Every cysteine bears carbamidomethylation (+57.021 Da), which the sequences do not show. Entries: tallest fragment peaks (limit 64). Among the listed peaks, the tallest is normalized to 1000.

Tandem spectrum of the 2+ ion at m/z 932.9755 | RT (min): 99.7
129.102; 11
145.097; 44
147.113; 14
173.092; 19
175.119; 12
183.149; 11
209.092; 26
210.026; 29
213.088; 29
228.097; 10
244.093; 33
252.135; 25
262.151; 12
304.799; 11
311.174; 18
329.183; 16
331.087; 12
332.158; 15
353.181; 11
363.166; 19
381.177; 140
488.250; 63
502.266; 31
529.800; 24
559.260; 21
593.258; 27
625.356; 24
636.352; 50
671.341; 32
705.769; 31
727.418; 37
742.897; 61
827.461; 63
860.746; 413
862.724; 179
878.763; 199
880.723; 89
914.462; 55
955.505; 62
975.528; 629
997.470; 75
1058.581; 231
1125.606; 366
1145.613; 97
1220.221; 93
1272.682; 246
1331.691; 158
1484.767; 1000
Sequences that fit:
1. [Gln->pyro-Glu]-QPATPDFGLQTTHEVIK | 99%
Modifications: cyclisation to pyroglutamate on the N-terminus
Mass error: -0.1 ppm
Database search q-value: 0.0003
Protein: Uncharacterized protein (CHLRE_16g657350v5, A8J8I4)
Organism: Chlamydomonas reinhardtii
Precursor neutral mass: 1863.936 Da
Peak labels:
129.10 y1-H2O
145.10 int. AT-CO
147.11 y1
173.09 int. AT
209.09 b2
213.09 int. PD
252.14 a3
353.18 a4
363.17 b4-H2O
381.18 b4
593.26 b6
625.36 y5
742.90 y13(2+)
827.46 y7
955.51 y8
1125.61 y10
1272.68 y11
1484.77 y13

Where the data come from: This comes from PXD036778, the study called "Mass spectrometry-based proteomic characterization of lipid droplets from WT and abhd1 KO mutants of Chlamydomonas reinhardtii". Species: Chlamydomonas reinhardtii. Sample details: material: isolated lipid droplets; treatment: nitrogen starvation; genotype: abhd1-2 knockout. Protease: trypsin. Measurements were performed with Q Exactive HF as the instrument.